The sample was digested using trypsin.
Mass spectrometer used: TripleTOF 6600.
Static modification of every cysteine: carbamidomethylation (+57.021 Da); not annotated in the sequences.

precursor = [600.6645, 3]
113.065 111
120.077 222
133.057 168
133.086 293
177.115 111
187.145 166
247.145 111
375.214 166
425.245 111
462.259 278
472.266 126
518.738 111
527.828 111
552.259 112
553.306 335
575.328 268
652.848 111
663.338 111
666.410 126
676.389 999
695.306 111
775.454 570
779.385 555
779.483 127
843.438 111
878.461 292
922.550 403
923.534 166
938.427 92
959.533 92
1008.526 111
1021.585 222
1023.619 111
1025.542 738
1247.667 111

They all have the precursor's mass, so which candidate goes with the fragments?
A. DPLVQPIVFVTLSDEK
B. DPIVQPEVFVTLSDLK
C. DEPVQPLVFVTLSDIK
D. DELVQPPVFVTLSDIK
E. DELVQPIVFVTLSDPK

Answer: B

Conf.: 99%
Interpreted peaks:
m/z 676.389: y6
m/z 1025.542: b9
m/z 775.454: y7
m/z 779.385: b7
m/z 922.550: y8
m/z 553.306: b5
m/z 878.461: b8
m/z 462.259: y4
m/z 575.328: y5
m/z 1021.585: y9
m/z 375.214: y3
m/z 247.145: int. VF
m/z 425.245: b4
m/z 1008.526: b9-17
m/z 1247.667: y11